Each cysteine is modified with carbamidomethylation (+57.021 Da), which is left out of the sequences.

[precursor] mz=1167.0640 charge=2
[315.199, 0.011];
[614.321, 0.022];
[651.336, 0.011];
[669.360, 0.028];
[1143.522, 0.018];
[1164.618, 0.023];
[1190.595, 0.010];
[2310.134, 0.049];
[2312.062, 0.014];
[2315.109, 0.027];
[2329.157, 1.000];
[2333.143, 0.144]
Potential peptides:
1. DLALANAYNMIDEDGINGGAPAK | 60%
2. something else | 40%
Observed mass: 2332.113 Da
Ions assigned:
b(7)	669.360
y(7)	614.321
y(12)	1143.522
y(3)	315.199
b(7)-H2O	651.336
b(11)	1190.595

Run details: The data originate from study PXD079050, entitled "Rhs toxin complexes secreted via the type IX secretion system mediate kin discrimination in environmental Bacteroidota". Source organism: Chryseobacterium nematophagum. Sample conditions: material: culture supernatant (secreted proteins); time: overnight culture; extract: TCA precipitation. Proteins were proteolysed with trypsin. The instrument was timsTOF HT.